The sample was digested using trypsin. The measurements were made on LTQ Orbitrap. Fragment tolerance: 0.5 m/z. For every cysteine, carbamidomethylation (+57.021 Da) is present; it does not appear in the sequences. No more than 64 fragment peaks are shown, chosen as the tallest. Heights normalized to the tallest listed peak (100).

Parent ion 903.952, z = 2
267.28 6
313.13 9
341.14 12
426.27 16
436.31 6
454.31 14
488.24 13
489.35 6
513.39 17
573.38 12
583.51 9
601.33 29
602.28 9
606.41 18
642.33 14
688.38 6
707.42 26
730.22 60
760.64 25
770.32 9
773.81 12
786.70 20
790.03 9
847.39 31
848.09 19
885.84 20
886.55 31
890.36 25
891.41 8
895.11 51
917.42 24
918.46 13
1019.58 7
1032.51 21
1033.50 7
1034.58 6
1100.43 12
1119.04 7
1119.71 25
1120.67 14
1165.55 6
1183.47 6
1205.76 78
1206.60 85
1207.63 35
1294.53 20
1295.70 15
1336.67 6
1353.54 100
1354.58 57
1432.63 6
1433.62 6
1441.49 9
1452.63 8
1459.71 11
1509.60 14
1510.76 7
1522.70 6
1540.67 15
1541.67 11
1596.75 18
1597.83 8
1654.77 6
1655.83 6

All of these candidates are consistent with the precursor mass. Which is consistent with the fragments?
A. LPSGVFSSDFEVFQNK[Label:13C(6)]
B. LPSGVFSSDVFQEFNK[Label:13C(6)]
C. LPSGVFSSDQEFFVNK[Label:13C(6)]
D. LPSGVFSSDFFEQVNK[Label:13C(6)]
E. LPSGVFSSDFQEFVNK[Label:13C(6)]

E, sequence LPSGVFSSDFQEFVNK[Label:13C(6)].

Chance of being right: 99%
Explained peaks: y2 = 267.28 | a5 = 426.27 | b5-H2O = 436.31 | b5 = 454.31 | y4 = 513.39 | a6 = 573.38 | b6 = 601.33 | b6 isotope = 602.28 | y5 = 642.33 | b7 = 688.38 | y6 = 770.32 | y14-H2O++ = 790.03 | y15++ = 847.39 | b9 = 890.36 | b9 isotope = 891.41 | precursor-H2O++ = 895.11 | y7 = 917.42 | y7 isotope = 918.46 | b10-H2O = 1019.58 | y8 = 1032.51 | y8 isotope = 1033.50 | y9 = 1119.71 | y9 isotope = 1120.67 | b11 = 1165.55 | y10 = 1206.60 | y10 isotope = 1207.63 | b12 = 1294.53 | b12 isotope = 1295.70 | y11-NH3 = 1336.67 | y11 = 1353.54 | y11 isotope = 1354.58 | y12 = 1452.63 | y13 = 1509.60 | y13 isotope = 1510.76 | b14-H2O = 1522.70 | b14 = 1540.67 | b14 isotope = 1541.67 | y14 = 1596.75 | y14 isotope = 1597.83 | b15 = 1654.77 | b15 isotope = 1655.83